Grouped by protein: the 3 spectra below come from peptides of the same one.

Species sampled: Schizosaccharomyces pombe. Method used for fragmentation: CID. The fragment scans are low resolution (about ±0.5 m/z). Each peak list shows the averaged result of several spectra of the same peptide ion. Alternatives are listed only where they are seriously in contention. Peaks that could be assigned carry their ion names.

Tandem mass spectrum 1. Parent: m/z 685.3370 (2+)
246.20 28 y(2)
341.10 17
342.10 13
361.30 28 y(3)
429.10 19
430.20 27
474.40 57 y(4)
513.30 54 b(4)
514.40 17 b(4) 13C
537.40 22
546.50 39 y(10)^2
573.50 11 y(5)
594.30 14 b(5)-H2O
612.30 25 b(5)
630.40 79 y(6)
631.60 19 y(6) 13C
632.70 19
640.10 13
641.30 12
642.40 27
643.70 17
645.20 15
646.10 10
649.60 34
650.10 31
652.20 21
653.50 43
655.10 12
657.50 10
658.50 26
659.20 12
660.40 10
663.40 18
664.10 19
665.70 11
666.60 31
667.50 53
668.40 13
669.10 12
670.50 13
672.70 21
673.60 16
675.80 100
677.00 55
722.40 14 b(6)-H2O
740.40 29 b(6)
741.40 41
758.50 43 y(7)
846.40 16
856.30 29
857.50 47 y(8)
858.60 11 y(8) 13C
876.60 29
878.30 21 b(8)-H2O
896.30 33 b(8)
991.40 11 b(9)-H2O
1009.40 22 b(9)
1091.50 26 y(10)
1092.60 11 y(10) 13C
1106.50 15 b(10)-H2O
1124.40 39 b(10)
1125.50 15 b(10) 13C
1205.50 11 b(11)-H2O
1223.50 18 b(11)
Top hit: YDSM(ox)VQGVLDVK
Conf.: 0.99

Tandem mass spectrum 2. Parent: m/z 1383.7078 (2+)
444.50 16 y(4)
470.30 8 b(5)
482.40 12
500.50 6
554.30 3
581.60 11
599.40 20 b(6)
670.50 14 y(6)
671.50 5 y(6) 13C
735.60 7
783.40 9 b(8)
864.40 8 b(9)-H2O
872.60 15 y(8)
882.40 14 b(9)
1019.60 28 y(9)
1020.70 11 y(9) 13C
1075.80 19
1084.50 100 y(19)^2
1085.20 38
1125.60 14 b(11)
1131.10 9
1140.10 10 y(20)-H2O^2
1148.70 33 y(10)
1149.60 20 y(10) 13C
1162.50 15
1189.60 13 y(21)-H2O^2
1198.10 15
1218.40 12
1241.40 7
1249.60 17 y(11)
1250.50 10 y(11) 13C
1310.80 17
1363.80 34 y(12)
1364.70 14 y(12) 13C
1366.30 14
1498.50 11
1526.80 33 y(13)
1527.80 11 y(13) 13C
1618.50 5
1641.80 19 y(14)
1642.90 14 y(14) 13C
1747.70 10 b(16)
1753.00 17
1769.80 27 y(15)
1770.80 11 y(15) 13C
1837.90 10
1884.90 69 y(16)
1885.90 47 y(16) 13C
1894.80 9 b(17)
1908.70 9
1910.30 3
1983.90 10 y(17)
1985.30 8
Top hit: VSALVEPSVDQDYNTEFSDLILAIK
Conf.: 0.99

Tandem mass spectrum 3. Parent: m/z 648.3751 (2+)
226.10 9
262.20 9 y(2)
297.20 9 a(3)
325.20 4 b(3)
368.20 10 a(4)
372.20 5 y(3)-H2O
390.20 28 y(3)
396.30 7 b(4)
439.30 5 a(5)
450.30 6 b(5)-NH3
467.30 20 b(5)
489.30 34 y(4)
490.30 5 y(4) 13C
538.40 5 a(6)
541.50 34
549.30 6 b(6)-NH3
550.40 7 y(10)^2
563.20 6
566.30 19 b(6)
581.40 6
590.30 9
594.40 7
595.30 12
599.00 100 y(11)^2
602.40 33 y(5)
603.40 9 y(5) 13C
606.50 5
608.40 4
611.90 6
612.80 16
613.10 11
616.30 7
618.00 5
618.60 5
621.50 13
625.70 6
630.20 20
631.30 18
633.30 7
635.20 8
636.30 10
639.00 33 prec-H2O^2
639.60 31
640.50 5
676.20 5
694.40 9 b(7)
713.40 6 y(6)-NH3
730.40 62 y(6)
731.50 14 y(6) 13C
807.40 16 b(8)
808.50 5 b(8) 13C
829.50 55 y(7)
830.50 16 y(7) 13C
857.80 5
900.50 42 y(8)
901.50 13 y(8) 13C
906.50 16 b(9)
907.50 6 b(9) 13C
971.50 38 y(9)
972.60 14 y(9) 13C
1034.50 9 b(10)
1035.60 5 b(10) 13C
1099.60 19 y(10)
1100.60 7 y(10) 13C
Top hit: VPQAAVQLVQSR
Conf.: 0.99

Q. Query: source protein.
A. Probable gamma-glutamyl phosphate reductase (pro1, Q9UT44).

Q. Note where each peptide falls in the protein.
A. YDSMVQGVLDVK (79-90), VPQAAVQLVQSR (174-185), VSALVEPSVDQDYNTEFSDLILAIK (304-328).

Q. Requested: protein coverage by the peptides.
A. Coverage 11% (49/451 residues).